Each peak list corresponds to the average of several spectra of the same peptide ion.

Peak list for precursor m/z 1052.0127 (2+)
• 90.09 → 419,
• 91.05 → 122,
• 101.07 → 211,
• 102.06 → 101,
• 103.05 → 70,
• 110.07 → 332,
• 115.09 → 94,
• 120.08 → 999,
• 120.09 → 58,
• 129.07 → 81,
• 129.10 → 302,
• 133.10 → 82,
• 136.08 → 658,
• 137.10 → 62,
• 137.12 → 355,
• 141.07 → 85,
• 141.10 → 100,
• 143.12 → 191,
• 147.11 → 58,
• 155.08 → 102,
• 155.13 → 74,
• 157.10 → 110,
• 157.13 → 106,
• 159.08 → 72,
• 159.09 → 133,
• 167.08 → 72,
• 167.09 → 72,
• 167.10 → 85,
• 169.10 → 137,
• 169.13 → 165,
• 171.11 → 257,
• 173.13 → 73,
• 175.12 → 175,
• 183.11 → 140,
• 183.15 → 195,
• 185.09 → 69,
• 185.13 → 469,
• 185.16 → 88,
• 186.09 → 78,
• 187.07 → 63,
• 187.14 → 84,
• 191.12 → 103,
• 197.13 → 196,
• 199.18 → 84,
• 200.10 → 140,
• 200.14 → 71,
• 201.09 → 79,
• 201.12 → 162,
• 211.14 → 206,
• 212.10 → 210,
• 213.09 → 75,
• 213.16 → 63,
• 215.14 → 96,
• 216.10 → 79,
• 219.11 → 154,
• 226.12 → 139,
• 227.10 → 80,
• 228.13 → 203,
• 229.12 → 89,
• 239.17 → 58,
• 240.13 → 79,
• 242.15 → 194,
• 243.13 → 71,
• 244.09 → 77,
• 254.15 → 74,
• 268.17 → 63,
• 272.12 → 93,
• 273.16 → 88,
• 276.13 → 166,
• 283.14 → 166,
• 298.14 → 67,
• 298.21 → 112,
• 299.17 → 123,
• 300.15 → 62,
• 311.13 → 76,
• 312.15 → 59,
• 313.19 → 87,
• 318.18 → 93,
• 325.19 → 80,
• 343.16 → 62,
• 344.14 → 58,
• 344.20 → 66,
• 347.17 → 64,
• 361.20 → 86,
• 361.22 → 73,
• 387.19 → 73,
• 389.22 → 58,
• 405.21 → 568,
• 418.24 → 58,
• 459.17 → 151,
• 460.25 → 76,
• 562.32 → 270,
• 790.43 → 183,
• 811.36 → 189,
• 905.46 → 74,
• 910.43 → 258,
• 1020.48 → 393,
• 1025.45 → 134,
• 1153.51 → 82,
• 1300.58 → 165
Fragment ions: 200.10 -> y1-NH3; 185.13 -> a2; 101.07 -> immonium Q; 120.08 -> immonium F; 136.08 -> immonium Y; 143.12 -> immonium K(ac)
Suggested sequence: (+42.01)-VAFAGLK(+42.01)FQDVGSFDYGR(+42.01) 60%

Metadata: The sample was sourced from Escherichia coli. Fragmented using HCD.